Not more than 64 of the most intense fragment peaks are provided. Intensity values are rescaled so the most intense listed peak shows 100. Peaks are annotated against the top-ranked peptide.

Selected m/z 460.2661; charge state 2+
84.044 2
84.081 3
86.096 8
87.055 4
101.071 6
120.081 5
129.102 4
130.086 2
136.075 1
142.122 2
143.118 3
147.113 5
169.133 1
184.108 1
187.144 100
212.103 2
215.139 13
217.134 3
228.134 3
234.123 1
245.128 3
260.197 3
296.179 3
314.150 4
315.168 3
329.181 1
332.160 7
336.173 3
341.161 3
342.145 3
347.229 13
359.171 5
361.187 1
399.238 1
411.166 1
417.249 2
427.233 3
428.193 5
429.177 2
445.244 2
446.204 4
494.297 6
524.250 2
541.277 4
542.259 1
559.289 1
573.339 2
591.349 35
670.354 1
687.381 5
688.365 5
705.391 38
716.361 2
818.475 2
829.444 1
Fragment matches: {"187.144": "a2", "705.391": "y6", "591.349": "y5", "347.229": "y3", "215.139": "b2", "86.096": "L/I immonium", "332.160": "int PFS", "494.297": "y4", "688.365": "y6-NH3", "147.113": "y1", "120.081": "F immonium", "359.171": "int NPF", "687.381": "y6-H2O", "446.204": "int NPFS", "129.102": "y1-H2O", "87.055": "N immonium", "314.150": "int PFS-H2O", "260.197": "y2", "245.128": "int PF", "296.179": "y5 2+", "84.081": "K-NH3 immonium", "228.134": "int LN", "217.134": "int PF-CO", "130.086": "y1-NH3", "445.244": "int PFSL", "818.475": "y7", "573.339": "y5-H2O", "212.103": "int NP", "184.108": "int NP-CO", "329.181": "b3"}
Possible identities:
1) TLNPFSLK - 0.99
Monoisotopic mass: 918.5175 Da; Precursor error: +0.2 ppm; Matched intensity: 83%; Backbone bonds with an ion: 7 of 7; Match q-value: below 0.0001; From protein: Metallo-beta-lactamase domain-containing protein (KIW84_022515, A0A9D4YF41); Position in protein: 146-153; Species: Pisum sativum; Neutral mass: 918.518 Da; Order taken from the database: none

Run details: The sample derives from Lathyrus oleraceus. Conditions of this sample: material: chloroplast membrane fraction; extract: sucrose gradient membrane fraction, in-gel tryptic digest. The digest was prepared with trypsin. Data acquired on Orbitrap Eclipse.